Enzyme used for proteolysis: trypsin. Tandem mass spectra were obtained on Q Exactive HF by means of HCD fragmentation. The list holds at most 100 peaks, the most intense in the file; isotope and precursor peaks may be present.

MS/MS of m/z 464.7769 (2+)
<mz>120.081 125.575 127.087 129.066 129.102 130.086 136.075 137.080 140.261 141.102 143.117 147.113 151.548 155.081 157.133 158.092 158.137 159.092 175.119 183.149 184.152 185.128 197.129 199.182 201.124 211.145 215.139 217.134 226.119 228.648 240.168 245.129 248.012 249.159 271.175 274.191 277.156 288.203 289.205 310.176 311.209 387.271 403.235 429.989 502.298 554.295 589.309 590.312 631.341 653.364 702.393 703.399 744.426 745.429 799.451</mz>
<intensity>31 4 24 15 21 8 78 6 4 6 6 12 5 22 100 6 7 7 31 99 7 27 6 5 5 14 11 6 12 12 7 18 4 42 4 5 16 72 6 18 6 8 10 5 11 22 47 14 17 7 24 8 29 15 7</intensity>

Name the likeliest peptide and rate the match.
AILEDLVR
Probability correct: 99%

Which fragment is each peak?
157.133 a(2); 158.092 y(1)-NH3; 158.137 a(2) isotope; 175.119 y(1); 185.128 b(2); 274.191 y(2); 387.271 y(3); 502.298 y(4); 631.341 y(5); 744.426 y(6); 745.429 y(6) isotope